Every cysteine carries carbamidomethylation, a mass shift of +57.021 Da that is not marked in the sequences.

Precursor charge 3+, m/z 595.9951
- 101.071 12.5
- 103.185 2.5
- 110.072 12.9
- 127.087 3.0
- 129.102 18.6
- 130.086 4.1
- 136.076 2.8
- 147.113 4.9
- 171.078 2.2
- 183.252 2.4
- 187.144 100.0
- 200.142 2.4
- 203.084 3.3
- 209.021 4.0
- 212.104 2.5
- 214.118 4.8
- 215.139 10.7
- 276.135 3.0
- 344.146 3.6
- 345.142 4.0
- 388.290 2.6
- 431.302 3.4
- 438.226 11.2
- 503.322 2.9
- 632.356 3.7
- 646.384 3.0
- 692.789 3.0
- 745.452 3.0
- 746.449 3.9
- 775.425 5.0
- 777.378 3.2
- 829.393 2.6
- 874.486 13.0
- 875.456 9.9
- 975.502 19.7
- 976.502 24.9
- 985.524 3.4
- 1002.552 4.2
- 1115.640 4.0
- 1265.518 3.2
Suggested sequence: VNTENLLQVENTGKVK
Conf.: strong, 90%
Alternative assignments: n/a
Calculated mass: 1784.9632 Da; Explained intensity: 24%; Species: Homo sapiens; Residues the ladder does not order: V1-N2, T3-L6, N11-T12, G13-V15
Peak labels: y1 147.113, y4 431.302, y6 646.384, y7 775.425, y8 874.486, y9 1002.552, y10 1115.640, b2 214.118, y1-H2O 129.102, y1-NH3 130.086, y9-NH3 985.524, imm Q 101.071

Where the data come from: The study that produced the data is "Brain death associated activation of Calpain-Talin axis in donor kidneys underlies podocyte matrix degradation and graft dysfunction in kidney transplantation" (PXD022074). The sample was taken from Homo sapiens. Sample details: run type: fraction series; material: kidney cortex biopsy, pooled; fraction: gel slice 18. Protease for the digest: trypsin. MS used: Q Exactive HF.